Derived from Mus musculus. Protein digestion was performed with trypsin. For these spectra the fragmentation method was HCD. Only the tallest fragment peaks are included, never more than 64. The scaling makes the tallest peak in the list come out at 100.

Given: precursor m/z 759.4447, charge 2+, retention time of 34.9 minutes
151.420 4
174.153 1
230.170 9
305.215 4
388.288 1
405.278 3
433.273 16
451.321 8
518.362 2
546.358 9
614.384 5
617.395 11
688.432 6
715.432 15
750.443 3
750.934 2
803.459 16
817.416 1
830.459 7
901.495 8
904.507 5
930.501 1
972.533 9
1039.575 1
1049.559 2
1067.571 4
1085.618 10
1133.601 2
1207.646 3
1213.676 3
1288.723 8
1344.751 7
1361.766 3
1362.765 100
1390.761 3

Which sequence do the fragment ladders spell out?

The precursor has m/z 759.4447 and charge 2+, which gives a neutral mass of 1516.875 Da.

y ions: C-terminus first, starting mass water plus a proton (19.018):
y1 451.321: +432.303 = K(+304.21)
y2 614.384: +163.063 = Y
y3 715.432: +101.048 = T
y4 830.459: +115.027 = D
y5 901.495: +71.036 = A
y6 972.533: +71.038 = A
y7 1085.618: +113.085 = L/I
Step from the last y ion to MH+: 432.26 = Q with the terminal +304.21

b series | from N-terminus | start H+ (1.007):
b1 433.273: +432.266 = Q with the terminal +304.21
b2 546.358: +113.085 = L/I
b3 617.395: +71.037 = A
b4 688.432: +71.037 = A
b5 803.459: +115.027 = D
b6 904.507: +101.048 = T
b7 1067.571: +163.064 = Y
Subtract the last b ion from the whole peptide (MH+, less water): 432.30 = K(+304.21)

Peptide: [TMTpro]-QLAADTYK[TMTpro] | calculated mass: 1516.875 Da. The ladders do not distinguish L from I.

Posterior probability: 99%
Matched peaks: {"b5+": 803.46, "b1+": 433.27, "y3+": 715.43, "b3+": 617.40, "y7+": 1085.62, "y6+": 972.53, "b2+": 546.36, "y5+": 901.50, "y1+": 451.32, "y4+": 830.46, "b4+": 688.43, "b6+": 904.51, "y2+": 614.38, "intact tag": 305.22, "b7+": 1067.57, "prec-H2O++": 750.44, "a1+": 405.28, "prec-NH3++": 750.93, "a2+": 518.36, "b7-H2O+": 1049.56, "a7+": 1039.58}